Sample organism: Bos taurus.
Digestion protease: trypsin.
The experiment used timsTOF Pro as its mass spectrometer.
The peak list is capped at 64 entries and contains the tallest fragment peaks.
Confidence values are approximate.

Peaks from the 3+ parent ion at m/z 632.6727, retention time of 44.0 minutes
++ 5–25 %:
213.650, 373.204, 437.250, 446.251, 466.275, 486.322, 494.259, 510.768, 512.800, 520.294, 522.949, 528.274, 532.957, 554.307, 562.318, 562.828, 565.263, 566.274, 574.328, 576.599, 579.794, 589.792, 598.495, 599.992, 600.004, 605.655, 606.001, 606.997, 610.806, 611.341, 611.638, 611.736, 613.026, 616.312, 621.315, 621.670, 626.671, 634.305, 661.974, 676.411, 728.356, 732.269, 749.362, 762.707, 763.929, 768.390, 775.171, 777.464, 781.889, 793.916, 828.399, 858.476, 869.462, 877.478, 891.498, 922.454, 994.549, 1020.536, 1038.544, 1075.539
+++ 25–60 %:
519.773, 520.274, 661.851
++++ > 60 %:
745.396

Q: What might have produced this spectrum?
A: [-17.0265]-QVVRPITNM[+15.9949]INGNTAIR
Confidence: near certain
Next best: none found

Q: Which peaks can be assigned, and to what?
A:
mz,ion
373.20,y7++
437.25,b8-H2O++
446.25,b8++
466.28,b4+
494.26,y9-H2O++
510.77,b9-H2O++
519.77,b9++
520.27,b9++ iso1
574.33,y5+
610.81,y11++
611.34,p-CH4SO+++
626.67,p-H2O+++
661.85,b12++
676.41,b6+
728.36,y7-NH3+
745.40,y7+
777.46,b7+
793.92,y14++
858.48,y8+
891.50,b8+
1020.54,b9-H2O+
1038.54,b9+

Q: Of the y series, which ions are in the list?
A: y5, y7, y8, y11 and y14.